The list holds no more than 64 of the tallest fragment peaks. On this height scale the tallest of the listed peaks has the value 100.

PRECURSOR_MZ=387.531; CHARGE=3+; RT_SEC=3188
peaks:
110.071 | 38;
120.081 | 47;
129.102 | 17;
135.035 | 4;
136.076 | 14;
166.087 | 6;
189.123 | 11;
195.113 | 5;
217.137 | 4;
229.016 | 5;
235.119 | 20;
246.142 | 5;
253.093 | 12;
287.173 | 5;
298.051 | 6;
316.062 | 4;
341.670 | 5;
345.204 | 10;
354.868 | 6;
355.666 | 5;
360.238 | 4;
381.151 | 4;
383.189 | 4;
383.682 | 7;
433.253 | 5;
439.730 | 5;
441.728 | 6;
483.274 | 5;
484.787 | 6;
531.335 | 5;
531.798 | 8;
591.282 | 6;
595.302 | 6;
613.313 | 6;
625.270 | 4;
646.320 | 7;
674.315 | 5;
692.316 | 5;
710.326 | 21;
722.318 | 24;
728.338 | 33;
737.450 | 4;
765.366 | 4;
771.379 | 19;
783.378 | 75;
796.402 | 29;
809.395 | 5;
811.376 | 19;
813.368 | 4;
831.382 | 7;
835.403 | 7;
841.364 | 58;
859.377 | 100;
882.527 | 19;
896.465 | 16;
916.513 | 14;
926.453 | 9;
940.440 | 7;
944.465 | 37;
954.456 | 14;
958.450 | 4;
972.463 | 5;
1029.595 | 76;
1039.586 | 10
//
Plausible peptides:
#1 HPKYSDMIVA (99%)
Elemental formula: C52H81N13O15S | Theoretical neutral mass: 1159.5696 Da | Bond coverage: 5 of 9 | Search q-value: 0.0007 | Neutral mass: 1159.571 Da | Order not shown by the fragments: H1-P2, K3-S5, V9-A10
Peak identities: 189.123 = y2 | 433.253 = y4 | 235.119 = b2 | 613.313 = b5 | 728.338 = b6 | 859.377 = b7 | 972.463 = b8 | 345.204 = b3-H2O | 595.302 = b5-H2O | 710.326 = b6-H2O | 355.666 = b6-H2O++ | 841.364 = b7-H2O | 954.456 = b8-H2O | 831.382 = a7 | 944.465 = a8 | 591.282 = int(PKYSD) | 722.318 = int(PKYSDM) | 110.071 = H immonium | 136.076 = Y immonium

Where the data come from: The specimen is from Homo sapiens. Sample conditions: material: primary tumor tissue (colon); clinical group: colorectal adenocarcinoma; extract: HLA class I peptides (W6/32 immunoprecipitation). The peptides were measured without protease digestion. MS used: Orbitrap Ascend.